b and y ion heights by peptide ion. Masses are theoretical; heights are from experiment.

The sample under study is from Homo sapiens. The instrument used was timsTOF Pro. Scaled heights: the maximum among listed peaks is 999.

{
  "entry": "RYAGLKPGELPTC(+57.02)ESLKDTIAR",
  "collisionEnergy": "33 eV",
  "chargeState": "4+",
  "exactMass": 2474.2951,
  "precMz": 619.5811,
  "peaks": [[246.156, 157, "y2"], [320.172, 118, "b2"], [352.208, 186, "y6++"], [359.240, 234, "y3"], [391.209, 68, "b3"], [393.735, 211, "b7++"], [408.751, 261, "y7++"], [422.245, 143, "b8++"], [448.230, 479, "b4"], [452.267, 216, "y8++"], [460.288, 381, "y4"], [486.767, 82, "b9++"], [543.309, 309, "b10++"], [561.314, 418, "b5"], [575.315, 568, "y5"], [591.835, 116, "b11++"], [596.803, 148, "y10++"], [642.359, 316, "b12++"], [647.327, 225, "y11++"], [689.409, 785, "b6"], [695.853, 999, "y12++"], [703.410, 272, "y6"], [722.374, 127, "b13++"], [752.395, 150, "y13++"], [786.896, 132, "b14++"], [816.494, 134, "y7"], [816.917, 220, "y14++"], [830.412, 64, "b15++"], [843.484, 114, "b8"], [845.427, 159, "y15++"], [886.954, 70, "b16++"], [893.954, 681, "y16++"], [903.526, 218, "y8"], [972.526, 107, "b9"], [1014.543, 166, "y18++"], [1032.568, 120, "y9"], [1192.599, 61, "y10"], [1293.647, 166, "y11"], [1390.699, 107, "y12"]]
}

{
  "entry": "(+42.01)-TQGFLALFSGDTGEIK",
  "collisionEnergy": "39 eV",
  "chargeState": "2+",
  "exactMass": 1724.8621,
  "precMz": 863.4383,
  "peaks": [[260.197, 534, "y2"], [329.146, 427, "b3"], [389.239, 805, "y3"], [446.261, 630, "y4"], [476.214, 572, "b4"], [547.309, 504, "y5"], [589.298, 815, "b5"], [660.335, 999, "b6"], [662.336, 466, "y6"], [719.357, 534, "y7"], [773.419, 630, "b7"], [806.389, 504, "y8"], [920.488, 320, "b8"], [953.457, 271, "y9"], [1066.542, 475, "y10"], [1137.579, 601, "y11"], [1250.663, 291, "y12"], [1454.753, 126, "y14"]]
}

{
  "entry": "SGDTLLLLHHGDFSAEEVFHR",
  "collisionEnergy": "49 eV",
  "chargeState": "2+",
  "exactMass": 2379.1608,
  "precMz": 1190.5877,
  "peaks": [[558.315, 379, "y4"], [587.304, 999, "b6"], [687.357, 884, "y5"], [700.388, 448, "b7"], [813.472, 574, "b8"], [950.531, 700, "b9"], [974.469, 264, "y8"], [1087.589, 241, "b10"], [1121.537, 138, "y9"], [1144.611, 448, "b11"], [1236.564, 597, "y10"], [1259.638, 517, "b12"], [1430.645, 115, "y12"]]
}

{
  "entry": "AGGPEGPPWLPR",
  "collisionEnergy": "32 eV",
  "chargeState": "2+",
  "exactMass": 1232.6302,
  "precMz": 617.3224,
  "peaks": [[272.172, 403, "y2"], [283.140, 430, "b4"], [385.256, 381, "y3"], [412.183, 359, "b5"], [469.204, 326, "b6"], [566.257, 270, "b7"], [571.335, 304, "y4"], [663.310, 254, "b8"], [668.388, 684, "y5"], [765.441, 999, "y6"], [822.462, 364, "y7"], [849.389, 221, "b9"], [951.505, 469, "y8"], [962.473, 55, "b10"], [1048.557, 144, "y9"]]
}

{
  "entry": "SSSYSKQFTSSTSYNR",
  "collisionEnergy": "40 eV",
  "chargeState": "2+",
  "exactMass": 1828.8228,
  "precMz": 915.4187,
  "peaks": [[814.369, 104, "y7"], [915.417, 766, "y8"], [915.421, 999, "b8"], [1190.532, 24, "b11"], [1190.544, 126, "y10"], [1655.718, 106, "b15"]]
}

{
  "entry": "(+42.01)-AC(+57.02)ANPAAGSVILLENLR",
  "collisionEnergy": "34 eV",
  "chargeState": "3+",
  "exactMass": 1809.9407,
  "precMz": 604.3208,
  "peaks": [[274.086, 141, "b2"], [288.203, 293, "y2"], [345.123, 386, "b3"], [402.246, 402, "y3"], [459.166, 999, "b4"], [485.308, 250, "y8++"], [531.289, 472, "y4"], [556.218, 358, "b5"], [627.255, 299, "b6"], [644.373, 809, "y5"], [698.293, 60, "b7"], [755.314, 293, "b8"], [757.457, 684, "y6"], [842.346, 119, "b9"], [870.541, 402, "y7"], [969.609, 174, "y8"], [1056.641, 223, "y9"], [1113.663, 114, "y10"], [1184.700, 288, "y11"]]
}

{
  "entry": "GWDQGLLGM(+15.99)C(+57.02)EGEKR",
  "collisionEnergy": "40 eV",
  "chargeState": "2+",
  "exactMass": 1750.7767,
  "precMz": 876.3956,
  "peaks": [[244.108, 126, "b2"], [303.214, 291, "y2"], [359.135, 974, "b3"], [487.194, 557, "b4"], [489.278, 885, "y4"], [544.215, 645, "b5"], [618.321, 999, "y5"], [657.299, 974, "b6"], [770.383, 607, "b7"], [778.351, 329, "y6"], [925.387, 493, "y7"], [974.440, 594, "b9"], [982.408, 809, "y8"], [1095.492, 557, "y9"], [1208.576, 708, "y10"], [1265.598, 430, "y11"], [1508.683, 379, "y13"]]
}

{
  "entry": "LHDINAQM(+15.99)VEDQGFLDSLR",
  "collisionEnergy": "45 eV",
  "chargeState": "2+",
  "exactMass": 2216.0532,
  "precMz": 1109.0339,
  "peaks": [[490.262, 247, "y4"], [593.304, 999, "b5"], [664.341, 456, "b6"], [807.436, 148, "y7"], [935.495, 321, "y8"], [939.435, 654, "b8"], [1050.521, 444, "y9"]]
}

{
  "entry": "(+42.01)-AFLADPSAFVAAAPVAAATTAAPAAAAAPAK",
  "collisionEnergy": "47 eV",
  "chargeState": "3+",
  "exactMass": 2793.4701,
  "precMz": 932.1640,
  "peaks": [[261.123, 708, "b2"], [315.203, 336, "y3"], [374.207, 798, "b3"], [384.224, 236, "y9++"], [386.240, 487, "y4"], [445.245, 341, "b4"], [455.261, 452, "y11++"], [457.277, 311, "y5"], [528.314, 507, "y6"], [560.271, 341, "b5"], [599.351, 306, "y7"], [657.324, 336, "b6"], [670.388, 191, "y8"], [744.356, 50, "b7"], [760.925, 412, "y18++"], [767.441, 999, "y9"], [815.393, 246, "b8"], [838.478, 472, "y10"], [909.515, 356, "y11"], [962.462, 191, "b9"], [1010.563, 437, "y12"], [1061.530, 226, "b10"], [1111.611, 196, "y13"], [1132.567, 110, "b11"], [1182.648, 196, "y14"], [1203.604, 181, "b12"], [1253.685, 151, "y15"], [1274.642, 211, "b13"], [1324.722, 60, "y16"], [1520.843, 161, "y18"], [1591.880, 110, "y19"]]
}

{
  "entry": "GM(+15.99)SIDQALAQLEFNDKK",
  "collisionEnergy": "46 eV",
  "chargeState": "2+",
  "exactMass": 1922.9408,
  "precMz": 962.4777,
  "peaks": [[275.208, 999, "y2"], [292.096, 835, "b3"], [390.235, 712, "y3"], [405.180, 835, "b4"], [504.278, 520, "y4"], [520.207, 520, "b5"], [648.266, 383, "b6"], [651.346, 766, "y5"], [719.303, 807, "b7"], [780.389, 137, "y6"], [832.387, 493, "b8"], [893.473, 479, "y7"], [1021.531, 287, "y8"], [1092.568, 150, "y9"], [1144.567, 657, "b11"], [1205.652, 890, "y10"], [1276.690, 301, "y11"], [1404.748, 725, "y12"]]
}

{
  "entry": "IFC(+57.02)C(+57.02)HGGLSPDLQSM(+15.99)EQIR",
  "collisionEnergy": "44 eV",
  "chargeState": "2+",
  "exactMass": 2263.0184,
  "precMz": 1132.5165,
  "peaks": [[261.160, 311, "b2"], [416.262, 389, "y3"], [421.190, 810, "b3"], [581.221, 544, "b4"], [692.340, 588, "y5"], [718.280, 244, "b5"], [775.301, 300, "b6"], [779.372, 999, "y6"], [907.430, 599, "y7"], [945.407, 500, "b8"], [1020.514, 111, "y8"], [1032.439, 644, "b9"], [1232.594, 455, "y10"], [1319.626, 611, "y11"], [1432.710, 377, "y12"]]
}

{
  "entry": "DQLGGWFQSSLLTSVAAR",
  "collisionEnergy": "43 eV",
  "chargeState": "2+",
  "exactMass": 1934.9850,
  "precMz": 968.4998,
  "peaks": [[244.093, 510, "b2"], [246.156, 456, "y2"], [317.193, 543, "y3"], [357.177, 793, "b3"], [414.198, 337, "b4"], [416.262, 999, "y4"], [471.220, 934, "b5"], [503.294, 652, "y5"], [604.341, 879, "y6"], [657.299, 543, "b6"], [717.425, 858, "y7"], [917.541, 467, "y9"], [1004.573, 304, "y10"], [1132.632, 293, "y11"], [1279.700, 250, "y12"]]
}

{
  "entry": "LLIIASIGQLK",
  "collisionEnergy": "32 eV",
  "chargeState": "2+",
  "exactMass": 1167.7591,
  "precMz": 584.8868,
  "peaks": [[227.175, 217, "b2"], [260.197, 148, "y2"], [340.259, 185, "b3"], [388.255, 151, "y3"], [445.277, 275, "y4"], [453.344, 127, "b4"], [558.361, 92, "y5"], [611.413, 137, "b6"], [645.393, 999, "y6"], [716.430, 724, "y7"], [829.514, 552, "y8"], [942.598, 100, "y9"], [1055.682, 116, "y10"]]
}

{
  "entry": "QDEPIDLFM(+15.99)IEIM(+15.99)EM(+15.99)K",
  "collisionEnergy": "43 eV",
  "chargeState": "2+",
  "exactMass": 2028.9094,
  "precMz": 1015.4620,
  "peaks": [[373.135, 939, "b3"], [423.191, 301, "y3"], [470.188, 638, "b4"], [570.226, 301, "y4"], [583.272, 566, "b5"], [683.310, 313, "y5"], [698.299, 999, "b6"], [812.353, 554, "y6"], [925.437, 337, "y7"], [1072.472, 457, "y8"], [1218.571, 433, "b10"], [1219.541, 337, "y9"]]
}